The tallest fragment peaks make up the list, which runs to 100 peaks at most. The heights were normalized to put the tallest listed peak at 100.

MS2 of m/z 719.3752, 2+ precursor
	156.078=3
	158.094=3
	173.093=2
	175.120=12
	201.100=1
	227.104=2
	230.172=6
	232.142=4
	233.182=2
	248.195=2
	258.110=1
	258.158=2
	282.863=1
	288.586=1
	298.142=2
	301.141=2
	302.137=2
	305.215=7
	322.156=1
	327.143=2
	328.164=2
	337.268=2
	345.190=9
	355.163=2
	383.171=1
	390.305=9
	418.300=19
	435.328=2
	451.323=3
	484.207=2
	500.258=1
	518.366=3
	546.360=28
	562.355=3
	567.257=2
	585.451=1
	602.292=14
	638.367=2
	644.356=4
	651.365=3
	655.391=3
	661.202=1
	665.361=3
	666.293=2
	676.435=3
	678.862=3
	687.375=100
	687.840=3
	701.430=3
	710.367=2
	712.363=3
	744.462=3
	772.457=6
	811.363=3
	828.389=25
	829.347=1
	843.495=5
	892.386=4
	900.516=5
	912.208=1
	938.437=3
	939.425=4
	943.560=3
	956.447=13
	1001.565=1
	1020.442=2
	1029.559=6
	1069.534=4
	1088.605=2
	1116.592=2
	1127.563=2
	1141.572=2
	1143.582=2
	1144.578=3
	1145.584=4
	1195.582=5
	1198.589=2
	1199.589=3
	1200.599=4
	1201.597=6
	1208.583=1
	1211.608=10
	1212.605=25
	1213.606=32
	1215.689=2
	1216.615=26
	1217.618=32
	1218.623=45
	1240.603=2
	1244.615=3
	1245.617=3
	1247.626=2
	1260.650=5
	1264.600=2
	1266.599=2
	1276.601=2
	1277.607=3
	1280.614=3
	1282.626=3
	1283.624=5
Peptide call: [TMTpro]-LQPEAGESM[Oxidation]R - almost certain, 99%
Monoisotopic mass: 1436.7254 Da | Precursor mass error: +7.2 ppm | Explained intensity: 45% | Bond coverage: 8 of 9 | Organism: Mus musculus | Neutral mass: 1436.736 Da | Residues the ladder does not order: P3-E4
Fragment assignments: [(158.094, "y1-NH3+"), (175.120, "y1+"), (258.158, "y2-CH4SO+"), (305.215, "tag ion"), (322.156, "y2+"), (345.190, "y3-CH4SO+"), (390.305, "a1+"), (418.300, "b1+"), (518.366, "a2+"), (546.360, "b2+"), (602.292, "y6-CH4SO+"), (666.293, "y6+"), (687.375, "prec-CH4SO++"), (710.367, "prec-H2O++"), (744.462, "a4+"), (772.457, "b4+"), (828.389, "y8-CH4SO+"), (843.495, "b5+"), (892.386, "y8+"), (900.516, "b6+"), (956.447, "y9-CH4SO+"), (1001.565, "a7+"), (1020.442, "y9+"), (1029.559, "b7+"), (1116.592, "b8+"), (1245.617, "b9-H2O+")]

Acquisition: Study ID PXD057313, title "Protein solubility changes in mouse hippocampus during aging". The origin of the sample is Mus musculus. The study examines how protein solubility changes in the mouse hippocampus during aging, profiling soluble and insoluble protein fractions. Samples from different ages and fractions were labelled with 18-plex TMT, pooled, and fractionated by basic pH reverse phase chromatography, so each run holds all conditions. Sample details: run type: fraction series; material: hippocampus; fraction: 27. Cleaved with trypsin. Note that the data were acquired on Orbitrap Exploris 480 with HCD fragmentation.